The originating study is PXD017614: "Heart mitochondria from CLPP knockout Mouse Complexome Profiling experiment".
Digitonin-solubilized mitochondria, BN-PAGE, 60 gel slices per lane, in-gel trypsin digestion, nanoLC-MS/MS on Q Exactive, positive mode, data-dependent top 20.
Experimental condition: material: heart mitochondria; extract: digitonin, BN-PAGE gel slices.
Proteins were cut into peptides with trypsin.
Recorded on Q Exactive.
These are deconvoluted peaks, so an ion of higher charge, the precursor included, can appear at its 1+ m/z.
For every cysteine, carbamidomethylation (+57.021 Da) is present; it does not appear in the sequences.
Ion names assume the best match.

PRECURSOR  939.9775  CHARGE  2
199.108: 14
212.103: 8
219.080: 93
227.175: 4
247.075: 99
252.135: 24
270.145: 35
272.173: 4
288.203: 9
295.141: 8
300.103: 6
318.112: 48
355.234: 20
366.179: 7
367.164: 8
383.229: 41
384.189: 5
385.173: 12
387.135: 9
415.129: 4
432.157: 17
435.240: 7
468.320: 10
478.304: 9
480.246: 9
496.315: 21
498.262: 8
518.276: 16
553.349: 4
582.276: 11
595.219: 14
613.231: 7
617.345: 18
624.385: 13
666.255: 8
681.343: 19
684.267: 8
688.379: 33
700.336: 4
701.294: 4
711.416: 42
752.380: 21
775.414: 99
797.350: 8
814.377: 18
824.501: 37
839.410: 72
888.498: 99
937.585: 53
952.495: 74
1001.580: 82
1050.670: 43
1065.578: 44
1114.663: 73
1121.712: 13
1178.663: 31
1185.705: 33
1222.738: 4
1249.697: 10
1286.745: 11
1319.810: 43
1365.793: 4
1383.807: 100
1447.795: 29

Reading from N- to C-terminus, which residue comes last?
R = arginine.

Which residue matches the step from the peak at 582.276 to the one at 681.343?
The step is 99.067; valine (V) has residue mass 99.068 and matches it.

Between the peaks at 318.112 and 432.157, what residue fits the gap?
A gap of 114.045 fits asparagine (N), residue mass 114.043.

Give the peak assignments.
219.080 (a2) | 247.075 (b2) | 252.135 (int. PTA-H2O) | 270.145 (int. PTA) | 288.203 (y2) | 300.103 (b3-H2O) | 318.112 (b3) | 383.229 (int. PTAL) | 384.189 (int. ANPT) | 415.129 (b4-NH3) | 432.157 (b4) | 435.240 (y3) | 496.315 (int. PTALL) | 518.276 (y4-CH4SO) | 582.276 (y4) | 613.231 (b6-NH3) | 617.345 (y5-CH4SO) | 681.343 (y5) | 684.267 (b7-NH3) | 688.379 (y6-CH4SO) | 701.294 (b7) | 752.380 (y6) | 775.414 (y7-CH4SO) | 797.350 (b8-NH3) | 814.377 (b8) | 839.410 (y7) | 888.498 (y8-CH4SO) | 952.495 (y8) | 1001.580 (y9-CH4SO) | 1065.578 (y9) | 1114.663 (y10-CH4SO) | 1178.663 (y10) | 1185.705 (y11-CH4SO) | 1249.697 (y11) | 1286.745 (y12-CH4SO) | 1383.807 (y13-CH4SO) | 1447.795 (y13)

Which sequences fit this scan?
  DMANPTALLLSAVM[Oxidation]M[Oxidation]LR	very high

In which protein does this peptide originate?
Isocitrate dehydrogenase [NAD] subunit alpha, mitochondrial (Idh3a, Q9D6R2), residues 300 to 316.

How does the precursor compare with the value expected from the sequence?
By calculation the m/z is 939.9779, which means an error of -0.5 ppm.